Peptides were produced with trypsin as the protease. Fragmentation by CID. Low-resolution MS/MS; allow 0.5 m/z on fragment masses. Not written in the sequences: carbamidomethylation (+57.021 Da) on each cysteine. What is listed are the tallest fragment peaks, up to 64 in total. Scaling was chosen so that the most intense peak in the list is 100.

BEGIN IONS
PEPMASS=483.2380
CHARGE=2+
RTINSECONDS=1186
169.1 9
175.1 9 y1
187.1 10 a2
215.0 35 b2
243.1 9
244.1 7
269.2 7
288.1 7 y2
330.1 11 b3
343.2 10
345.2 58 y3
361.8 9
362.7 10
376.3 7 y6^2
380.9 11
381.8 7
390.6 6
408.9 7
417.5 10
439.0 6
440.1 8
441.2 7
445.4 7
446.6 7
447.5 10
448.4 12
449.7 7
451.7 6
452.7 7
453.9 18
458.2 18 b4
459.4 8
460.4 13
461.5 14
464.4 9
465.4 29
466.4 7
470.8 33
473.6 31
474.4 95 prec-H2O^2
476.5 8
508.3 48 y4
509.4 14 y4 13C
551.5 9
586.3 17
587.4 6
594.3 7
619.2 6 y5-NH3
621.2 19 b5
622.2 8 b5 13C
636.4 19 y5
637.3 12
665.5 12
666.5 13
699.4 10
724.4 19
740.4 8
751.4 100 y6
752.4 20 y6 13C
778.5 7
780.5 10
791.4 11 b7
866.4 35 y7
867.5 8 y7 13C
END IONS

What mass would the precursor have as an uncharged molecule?
Take the m/z, subtract 1.00728, multiply what remains by 2, and you get 964.461 Da.

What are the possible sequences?
VDDQYGIR - 0.99

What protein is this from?
Sporulation initiation phosphotransferase F (spo0F, P06628), residues 9 to 16.